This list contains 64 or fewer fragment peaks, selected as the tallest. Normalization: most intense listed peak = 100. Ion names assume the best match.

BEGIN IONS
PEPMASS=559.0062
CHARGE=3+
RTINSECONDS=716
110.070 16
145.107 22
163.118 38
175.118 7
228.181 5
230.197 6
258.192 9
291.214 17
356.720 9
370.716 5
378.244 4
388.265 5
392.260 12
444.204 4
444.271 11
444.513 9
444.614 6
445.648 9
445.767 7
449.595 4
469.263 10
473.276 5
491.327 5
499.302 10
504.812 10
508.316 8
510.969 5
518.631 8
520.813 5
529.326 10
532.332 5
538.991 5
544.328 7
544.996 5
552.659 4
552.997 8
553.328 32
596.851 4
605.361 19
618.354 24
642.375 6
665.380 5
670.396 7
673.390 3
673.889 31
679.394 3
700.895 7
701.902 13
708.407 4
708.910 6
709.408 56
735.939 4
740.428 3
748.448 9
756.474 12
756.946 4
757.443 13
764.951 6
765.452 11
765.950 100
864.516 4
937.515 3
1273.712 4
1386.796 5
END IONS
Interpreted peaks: y1 +K[+144.1021] at 291.214 | y2 +T at 392.260 | y4 +PE at 618.354 | y6 +YR at 937.515 | y6++ at 469.263 | y7++ +K[+144.1021] at 605.361 | y8++ +H at 673.889 | y8+++ at 449.595 | y9++ +A at 709.408 | y9+++ at 473.276 | b1 +[+144.1021]-L at 258.192 | b6++ at 529.326 | b8++ +PE at 642.375 | y7-NH3++ at 596.851 | y8-NH3++ at 665.380 | y9-NH3++ at 700.895 | b6-NH3++ at 520.813 | a1 at 230.197 | parent-H2O+++ at 552.997 | parent-NH3+++ at 553.328 | immonium H at 110.070 | whole tag at 145.107
Interpretation: [+144.1021]-LAHK[+144.1021]YRPETK[+144.1021]
Match confidence: confident
Calculated monoisotopic mass: 1673.9942 Da
Precursor mass error: +1.5 ppm
Share of listed intensity explained: 44%
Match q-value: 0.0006
Protein: Large ribosomal subunit protein eL8 (RPL7A, P62424)
Organism: Homo sapiens
Neutral mass: 1673.997 Da
Residues whose order the peaks leave open: Y5-R6, P7-E8

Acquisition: The sample analysed here came from Homo sapiens. Sample conditions: strain: HCT116; material: cells; health: colorectal cancer; itraq mix: metastatic clone (116, 117) vs non-metastatic parent clone (114, 115). Digestion protease: trypsin. MS instrument: LTQ Orbitrap Velos.